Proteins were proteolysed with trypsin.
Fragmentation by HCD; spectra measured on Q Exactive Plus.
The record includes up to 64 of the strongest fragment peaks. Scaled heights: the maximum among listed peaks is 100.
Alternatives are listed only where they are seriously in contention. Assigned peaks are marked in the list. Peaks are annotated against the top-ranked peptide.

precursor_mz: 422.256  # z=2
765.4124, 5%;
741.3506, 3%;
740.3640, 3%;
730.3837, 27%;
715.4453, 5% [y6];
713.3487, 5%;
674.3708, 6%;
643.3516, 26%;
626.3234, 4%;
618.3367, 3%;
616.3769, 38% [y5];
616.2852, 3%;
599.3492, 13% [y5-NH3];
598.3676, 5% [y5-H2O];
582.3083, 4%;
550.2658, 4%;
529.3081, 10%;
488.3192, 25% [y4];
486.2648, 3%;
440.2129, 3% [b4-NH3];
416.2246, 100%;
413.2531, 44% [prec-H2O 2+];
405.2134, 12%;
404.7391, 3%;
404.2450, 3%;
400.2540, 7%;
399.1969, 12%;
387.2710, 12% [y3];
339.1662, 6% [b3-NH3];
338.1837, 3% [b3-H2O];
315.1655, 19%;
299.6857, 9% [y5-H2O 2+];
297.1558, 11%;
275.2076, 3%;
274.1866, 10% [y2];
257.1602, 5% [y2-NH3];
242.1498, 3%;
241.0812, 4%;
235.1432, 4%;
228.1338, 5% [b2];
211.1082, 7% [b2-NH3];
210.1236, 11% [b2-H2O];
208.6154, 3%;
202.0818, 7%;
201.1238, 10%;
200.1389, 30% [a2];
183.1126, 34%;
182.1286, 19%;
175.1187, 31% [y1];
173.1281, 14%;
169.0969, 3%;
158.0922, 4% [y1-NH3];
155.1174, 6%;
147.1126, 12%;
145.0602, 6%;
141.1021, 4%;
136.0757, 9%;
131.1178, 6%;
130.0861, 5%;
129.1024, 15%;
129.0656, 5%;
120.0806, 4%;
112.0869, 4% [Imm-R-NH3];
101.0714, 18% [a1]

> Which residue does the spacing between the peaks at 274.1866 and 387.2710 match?
The gap equals 113.0844 and corresponds to leucine or isoleucine (L/I), which has a residue mass of 113.0841.

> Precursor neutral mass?
The m/z less the proton mass (1.00728), all multiplied by 2, is 842.497 Da.

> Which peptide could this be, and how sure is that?
QVQTLVR (prob. 99%)
Likely interfering peptide: LSNIPGSR [z=2] - 201.1238 is b2, 315.1655 is b3, 416.2246 is y4, 529.3081 is y5, 643.3516 is y6, 730.3837 is y7